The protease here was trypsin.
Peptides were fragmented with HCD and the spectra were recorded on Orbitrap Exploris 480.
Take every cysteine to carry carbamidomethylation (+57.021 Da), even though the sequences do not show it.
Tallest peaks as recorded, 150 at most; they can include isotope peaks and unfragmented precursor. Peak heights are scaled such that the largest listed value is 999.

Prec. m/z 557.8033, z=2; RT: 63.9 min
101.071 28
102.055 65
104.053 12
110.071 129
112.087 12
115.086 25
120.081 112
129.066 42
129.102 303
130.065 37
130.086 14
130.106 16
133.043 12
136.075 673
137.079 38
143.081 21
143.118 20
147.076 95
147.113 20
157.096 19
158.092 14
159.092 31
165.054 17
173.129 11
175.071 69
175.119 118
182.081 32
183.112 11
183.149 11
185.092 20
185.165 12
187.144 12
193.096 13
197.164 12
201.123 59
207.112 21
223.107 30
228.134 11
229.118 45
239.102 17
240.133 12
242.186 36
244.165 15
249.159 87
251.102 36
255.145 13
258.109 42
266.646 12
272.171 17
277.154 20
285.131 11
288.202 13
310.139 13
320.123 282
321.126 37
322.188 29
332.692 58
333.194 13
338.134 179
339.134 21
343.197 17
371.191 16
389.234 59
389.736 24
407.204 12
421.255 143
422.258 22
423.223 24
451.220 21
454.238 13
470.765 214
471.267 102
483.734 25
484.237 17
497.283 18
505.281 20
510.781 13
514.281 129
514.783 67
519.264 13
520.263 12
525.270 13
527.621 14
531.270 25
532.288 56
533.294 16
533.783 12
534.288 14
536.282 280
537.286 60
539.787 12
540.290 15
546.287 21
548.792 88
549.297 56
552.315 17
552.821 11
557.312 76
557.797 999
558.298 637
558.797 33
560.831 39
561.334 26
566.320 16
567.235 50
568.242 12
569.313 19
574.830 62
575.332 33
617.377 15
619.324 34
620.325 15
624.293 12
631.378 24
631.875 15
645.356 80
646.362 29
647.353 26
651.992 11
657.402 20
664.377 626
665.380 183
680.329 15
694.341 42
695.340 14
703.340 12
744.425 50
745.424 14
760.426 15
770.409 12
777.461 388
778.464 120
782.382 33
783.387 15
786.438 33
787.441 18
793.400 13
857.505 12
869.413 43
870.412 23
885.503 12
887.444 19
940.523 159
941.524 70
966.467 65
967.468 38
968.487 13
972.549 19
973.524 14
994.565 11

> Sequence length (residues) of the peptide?
Its length is 9 residues.

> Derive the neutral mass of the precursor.
Neutral mass: 1113.592 Da; formula: (m/z − 1.00728) × 2.

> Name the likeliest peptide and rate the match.
#1 SSYIKDVFR: very likely

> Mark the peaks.
112.09 (immonium R-NH3) | 120.08 (immonium F) | 136.08 (immonium Y) | 137.08 (immonium Y isotope) | 147.08 (a2) | 158.09 (y1-NH3) | 175.07 (b2) | 175.12 (y1) | 223.11 (internal-SY-CO) | 242.19 (internal-IK) | 249.16 (internal-YI-CO) | 251.10 (internal-SY) | 277.15 (internal-YI) | 310.14 (a3) | 320.12 (b3-H2O) | 321.13 (b3-H2O isotope) | 322.19 (y2) | 332.69 (y5(2+)) | 333.19 (y5(2+) isotope) | 338.13 (b3) | 343.20 (internal-KDV) | 389.23 (y6(2+)) | 389.74 (y6(2+) isotope) | 421.26 (y3) | 422.26 (y3 isotope) | 423.22 (a4) | 451.22 (b4) | 470.77 (y7(2+)) | 471.27 (y7(2+) isotope) | 505.28 (y8-H2O(2+)) | 514.28 (y8(2+)) | 514.78 (y8(2+) isotope) | 536.28 (y4) | 537.29 (y4 isotope) | 548.79 (precursor-H2O(2+)) | 549.30 (precursor-H2O(2+) isotope) | 557.80 (precursor(2+)) | 558.30 (precursor(2+) isotope) | 558.80 (precursor(2+) 2nd isotope) | 647.35 (y5-NH3) | 664.38 (y5) | 665.38 (y5 isotope) | 694.34 (b6) | 695.34 (b6 isotope) | 777.46 (y6) | 778.46 (y6 isotope) | 940.52 (y7) | 941.52 (y7 isotope)